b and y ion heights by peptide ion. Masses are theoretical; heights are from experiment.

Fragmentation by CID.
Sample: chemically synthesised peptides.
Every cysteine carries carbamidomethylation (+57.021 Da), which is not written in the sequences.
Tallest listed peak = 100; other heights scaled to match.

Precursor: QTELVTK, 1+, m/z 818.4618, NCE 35
230.11 (4) <b2>
248.16 (23) <y2>
347.23 (44) <y3>
359.16 (23) <b3>
460.31 (100) <y4>
472.24 (66) <b4>
571.31 (77) <b5>
589.36 (47) <y5>
672.36 (76) <b6>
690.40 (33) <y6>

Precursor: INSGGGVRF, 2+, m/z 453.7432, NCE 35
166.09 (37) <y1>
228.13 (50) <b2>
268.15 (2) <y5 2+>
315.17 (16) <b3>
322.19 (24) <y2>
340.18 (11) <y7 2+>
371.20 (26) <b8 2+>
372.19 (4) <b4>
397.20 (11) <y8 2+>
421.26 (28) <y3>
429.21 (5) <b5>
478.28 (11) <y4>
535.30 (22) <y5>
585.30 (2) <b7>
592.32 (33) <y6>
679.35 (100) <y7>
741.40 (23) <b8>
793.40 (13) <y8>

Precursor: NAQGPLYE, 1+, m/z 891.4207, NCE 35
311.12 (13) <y2>
521.26 (58) <y4>
578.28 (100) <y5>
581.30 (17) <b6>
706.34 (90) <y6>
744.37 (56) <b7>
777.38 (13) <y7>

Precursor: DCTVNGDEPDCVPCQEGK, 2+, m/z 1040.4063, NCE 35
476.18 (1) <b4>
590.22 (3) <b5>
621.27 (1) <y5>
647.25 (1) <b6>
718.32 (100) <y6>
762.27 (3) <b7>
802.82 (2) <y14 2+>
817.39 (9) <y7>
852.35 (2) <y15 2+>
891.31 (10) <b8>
902.88 (4) <y16 2+>
977.42 (6) <y8>
1103.39 (2) <b10>
1189.50 (40) <y10>
1263.43 (3) <b11>
1318.54 (10) <y11>
1362.49 (40) <b12>
1433.57 (2) <y12>
1490.59 (8) <y13>
1604.63 (12) <y14>
1747.64 (2) <b15>
1876.68 (3) <b16>

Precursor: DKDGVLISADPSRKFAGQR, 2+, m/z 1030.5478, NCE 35
515.25 (4) <b5>
523.80 (20) <y9 2+>
578.30 (2) <y5>
628.33 (2) <b6>
706.40 (4) <y6>
741.41 (7) <b7>
773.43 (2) <y14 2+>
828.45 (2) <b8>
851.47 (100) <y16 2+>
899.48 (10) <b9>
908.99 (8) <y17 2+>
943.49 (3) <b18 2+>
973.03 (64) <y18 2+>
1014.51 (38) <b10>
1046.59 (63) <y9>
1161.61 (2) <y10>
1319.68 (2) <y12>
1885.98 (1) <b18>

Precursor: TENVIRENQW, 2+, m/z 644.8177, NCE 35
205.10 (13) <y1>
231.10 (16) <b2>
333.16 (9) <y2>
345.14 (13) <b3>
444.21 (36) <b4>
447.20 (9) <y3>
478.74 (8) <b8 2+>
529.77 (15) <y8 2+>
542.77 (100) <b9 2+>
557.29 (23) <b5>
576.24 (7) <y4>
594.29 (2) <y9 2+>
713.39 (27) <b6>
732.34 (63) <y5>
842.44 (20) <b7>
845.43 (64) <y6>
944.49 (12) <y7>
956.48 (28) <b8>
1058.54 (33) <y8>
1084.54 (58) <b9>

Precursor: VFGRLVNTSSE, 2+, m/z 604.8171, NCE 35
235.09 (22) <y2>
247.14 (5) <b2>
287.18 (2) <b5 2+>
304.17 (8) <b3>
322.12 (13) <y3>
423.17 (16) <y4>
444.26 (4) <b8 2+>
453.24 (3) <y8 2+>
460.27 (8) <b4>
481.75 (8) <y9 2+>
487.77 (23) <b9 2+>
531.29 (30) <b10 2+>
537.22 (45) <y5>
555.28 (11) <y10 2+>
573.35 (17) <b5>
636.28 (6) <y6>
672.42 (100) <b6>
749.37 (5) <y7>
786.46 (48) <b7>
887.51 (45) <b8>
905.47 (2) <y8>
962.49 (39) <y9>
974.54 (58) <b9>
1061.57 (32) <b10>
1109.56 (2) <y10>

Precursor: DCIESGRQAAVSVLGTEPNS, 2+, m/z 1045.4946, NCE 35
317.15 (17) <y3>
446.19 (6) <y4>
547.24 (2) <y5>
604.26 (17) <y6>
605.22 (4) <b5>
687.33 (1) <b13 2+>
714.88 (1) <y14 2+>
717.34 (32) <y7>
743.39 (2) <y15 2+>
772.38 (2) <b15 2+>
816.41 (10) <y8>
818.35 (4) <b7>
822.90 (1) <b16 2+>
851.42 (1) <y17 2+>
887.43 (6) <b17 2+>
903.44 (58) <y9>
907.97 (2) <y18 2+>
946.40 (5) <b8>
987.98 (4) <y19 2+>
992.97 (11) <b19 2+>
1002.51 (13) <y10>
1017.44 (22) <b9>
1073.55 (5) <y11>
1088.48 (20) <b10>
1144.58 (2) <y12>
1187.55 (100) <b11>
1272.64 (2) <y13>
1274.58 (11) <b12>
1373.65 (38) <b13>
1485.77 (2) <y15>
1486.73 (46) <b14>
1543.75 (5) <b15>
1572.80 (3) <y16>
1644.80 (14) <b16>
1773.84 (31) <b17>

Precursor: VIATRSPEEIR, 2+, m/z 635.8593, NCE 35
213.16 (4) <b2>
271.18 (4) <b5 2+>
284.20 (1) <b3>
288.20 (63) <y2>
385.24 (2) <b4>
417.25 (14) <y3>
443.74 (2) <y7 2+>
492.26 (1) <b9 2+>
494.26 (4) <y8 2+>
529.78 (4) <y9 2+>
541.35 (11) <b5>
546.29 (3) <y4>
548.80 (2) <b10 2+>
586.33 (4) <y10 2+>
628.38 (8) <b6>
643.34 (6) <y5>
725.43 (2) <b7>
730.37 (18) <y6>
854.47 (24) <b8>
886.47 (1) <y7>
983.52 (100) <b9>
1096.60 (16) <b10>

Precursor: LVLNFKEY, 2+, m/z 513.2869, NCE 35
182.08 (6) <y1>
213.16 (32) <b2>
293.65 (6) <y4 2+>
311.12 (1) <y2>
326.24 (7) <b3>
407.21 (12) <y6 2+>
422.75 (5) <b7 2+>
439.22 (5) <y3>
440.29 (6) <b4>
456.74 (1) <y7 2+>
586.29 (12) <y4>
587.36 (6) <b5>
700.33 (27) <y5>
715.45 (4) <b6>
813.41 (100) <y6>
844.49 (11) <b7>
912.48 (2) <y7>

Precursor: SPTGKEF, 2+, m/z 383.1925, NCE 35
166.09 (8) <y1>
185.09 (79) <b2>
240.63 (3) <y4 2+>
286.14 (5) <b3>
291.15 (41) <y5 2+>
295.13 (2) <y2>
300.65 (6) <b6 2+>
339.68 (100) <y6 2+>
423.22 (4) <y3>
471.26 (5) <b5>
480.25 (41) <y4>
581.29 (100) <y5>
600.30 (19) <b6>
678.35 (5) <y6>

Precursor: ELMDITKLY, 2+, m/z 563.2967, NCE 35
182.08 (55) <y1>
243.13 (17) <b2>
295.17 (45) <y2>
374.17 (6) <b3>
416.22 (3) <b7 2+>
423.26 (39) <y3>
442.23 (22) <y7 2+>
472.76 (19) <b8 2+>
489.20 (7) <b4>
498.78 (2) <y8 2+>
524.31 (100) <y4>
602.29 (18) <b5>
637.39 (34) <y5>
703.33 (12) <b6>
752.42 (49) <y6>
831.43 (34) <b7>
883.46 (38) <y7>
944.51 (86) <b8>

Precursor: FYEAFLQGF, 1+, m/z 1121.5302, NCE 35
351.17 (1) <y3>
440.18 (3) <b3>
464.25 (5) <y4>
511.22 (9) <b4>
611.32 (8) <y5>
658.29 (26) <b5>
682.36 (12) <y6>
771.37 (82) <b6>
811.40 (9) <y7>
899.43 (100) <b7>
956.45 (49) <b8>
974.46 (20) <y8>

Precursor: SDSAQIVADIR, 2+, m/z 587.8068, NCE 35
175.12 (3) <y1>
203.07 (4) <b2>
287.17 (4) <y5 2+>
288.20 (33) <y2>
290.10 (4) <b3>
361.14 (5) <b4>
403.23 (29) <y3>
407.74 (4) <y7 2+>
443.26 (1) <y8 2+>
474.27 (67) <y4>
486.78 (12) <y9 2+>
489.19 (19) <b5>
573.34 (100) <y5>
602.28 (31) <b6>
686.42 (58) <y6>
701.35 (34) <b7>
772.38 (100) <b8>
814.48 (38) <y7>
885.52 (8) <y8>
887.41 (20) <b9>
972.55 (10) <y9>
1000.49 (13) <b10>